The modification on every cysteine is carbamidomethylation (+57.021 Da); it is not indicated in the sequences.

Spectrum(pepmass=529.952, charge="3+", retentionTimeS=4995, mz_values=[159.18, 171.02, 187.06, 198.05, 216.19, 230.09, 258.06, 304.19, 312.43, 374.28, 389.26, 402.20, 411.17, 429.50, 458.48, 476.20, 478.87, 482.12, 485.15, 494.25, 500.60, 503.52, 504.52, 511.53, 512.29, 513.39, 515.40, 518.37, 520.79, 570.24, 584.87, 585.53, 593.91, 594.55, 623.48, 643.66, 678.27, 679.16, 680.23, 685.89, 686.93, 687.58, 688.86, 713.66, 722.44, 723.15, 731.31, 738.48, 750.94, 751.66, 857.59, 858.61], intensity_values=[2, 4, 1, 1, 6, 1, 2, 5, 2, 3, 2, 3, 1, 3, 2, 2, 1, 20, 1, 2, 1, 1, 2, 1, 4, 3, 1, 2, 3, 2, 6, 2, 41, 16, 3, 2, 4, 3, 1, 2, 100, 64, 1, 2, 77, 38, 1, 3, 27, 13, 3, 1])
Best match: SGAWETVLDLDNK[Label:13C(6)]K[Label:13C(6)]
Est. probability: 90%
Modifications: a heavy SILAC label on K13 and a heavy SILAC label on K14; Elemental formula: C57[13C]12H110N18O24; Calculated mass: 1586.8343 Da; Intensity explained: 57%; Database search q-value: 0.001; Protein: tRNA (guanosine(18)-2'-O)-methyltransferase (TRM3, Q07527); Residues: 1263-1276; Species: Saccharomyces cerevisiae; Order taken from the database: E5-V7, L8-K14
Labelled peaks: 857.59 is y7, 429.50 is y7²⁺, 593.91 is y10²⁺ +ETV, 686.93 is y11²⁺ +W, 458.48 is y11³⁺, 722.44 is y12²⁺ +A, 482.12 is y12³⁺, 750.94 is y13²⁺ +G, 216.19 is b3 +SGA, 402.20 is b4 +W, 374.28 is a4, 858.61 is y7 iso1

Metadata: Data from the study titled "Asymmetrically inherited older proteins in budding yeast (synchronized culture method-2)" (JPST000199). The sample derives from Saccharomyces cerevisiae. Experimental condition: run type: fraction series; material: mother cells; time: one synchronized cell cycle from virgin G1 cells; fraction: 5. For digestion, trypsin was used. Which instrument? LTQ Orbitrap. The fragment scans are low resolution (about ±0.5 m/z).